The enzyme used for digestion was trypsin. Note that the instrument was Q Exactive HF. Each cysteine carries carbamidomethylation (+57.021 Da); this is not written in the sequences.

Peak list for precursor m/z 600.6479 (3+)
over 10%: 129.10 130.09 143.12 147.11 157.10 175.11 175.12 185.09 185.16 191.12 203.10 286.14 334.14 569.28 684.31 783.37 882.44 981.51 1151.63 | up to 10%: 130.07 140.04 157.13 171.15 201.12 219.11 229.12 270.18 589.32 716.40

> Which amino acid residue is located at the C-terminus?
R = arginine.

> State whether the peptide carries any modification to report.
None.

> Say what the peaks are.
175.11 (a2+); 175.12 (y1+); 185.09 (b2-H2O+); 191.12 (internal-FA-CO); 201.12 (internal-DL-CO); 203.10 (b2+); 219.11 (internal-FA); 229.12 (internal-DL); 270.18 (internal-GLV); 286.14 (internal-DLG); 334.14 (y5-NH3++); 569.28 (y4+); 684.31 (y5+); 783.37 (y6+); 882.44 (y7+); 981.51 (y8+)

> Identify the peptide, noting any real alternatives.
TTFADLGLVVVDEQHR
Reliability: 0.99